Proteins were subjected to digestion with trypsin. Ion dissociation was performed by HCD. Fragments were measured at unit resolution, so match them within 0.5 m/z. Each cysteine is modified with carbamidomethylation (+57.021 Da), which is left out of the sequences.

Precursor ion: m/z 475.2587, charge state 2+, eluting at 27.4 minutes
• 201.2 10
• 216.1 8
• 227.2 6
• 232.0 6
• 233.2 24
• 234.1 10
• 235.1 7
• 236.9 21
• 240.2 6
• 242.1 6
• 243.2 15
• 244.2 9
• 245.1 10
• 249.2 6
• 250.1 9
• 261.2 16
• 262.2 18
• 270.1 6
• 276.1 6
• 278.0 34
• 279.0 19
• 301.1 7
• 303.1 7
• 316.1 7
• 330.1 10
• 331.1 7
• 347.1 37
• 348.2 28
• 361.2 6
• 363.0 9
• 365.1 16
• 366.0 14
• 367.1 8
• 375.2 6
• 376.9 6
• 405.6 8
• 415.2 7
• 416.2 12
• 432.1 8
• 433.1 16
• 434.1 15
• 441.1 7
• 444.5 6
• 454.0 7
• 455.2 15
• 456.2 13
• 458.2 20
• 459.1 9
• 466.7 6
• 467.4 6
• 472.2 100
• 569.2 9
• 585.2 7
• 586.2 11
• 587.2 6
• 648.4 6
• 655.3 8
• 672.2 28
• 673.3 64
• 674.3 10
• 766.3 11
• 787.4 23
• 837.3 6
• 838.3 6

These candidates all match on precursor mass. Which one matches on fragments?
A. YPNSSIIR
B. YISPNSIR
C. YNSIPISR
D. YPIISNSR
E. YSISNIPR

Option: C; peptide: YNSIPISR. Matches among the b and y ions: 3 for A, 4 for B, 8 for C, 3 for D and 2 for E.

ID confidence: firm
Annotated peaks:
262.2 y2
375.2 y3
472.2 y4
585.2 y5
672.2 y6
278.0 b2
365.1 b3
455.2 y4-NH3
655.3 y6-NH3
347.1 b3-H2O
250.1 a2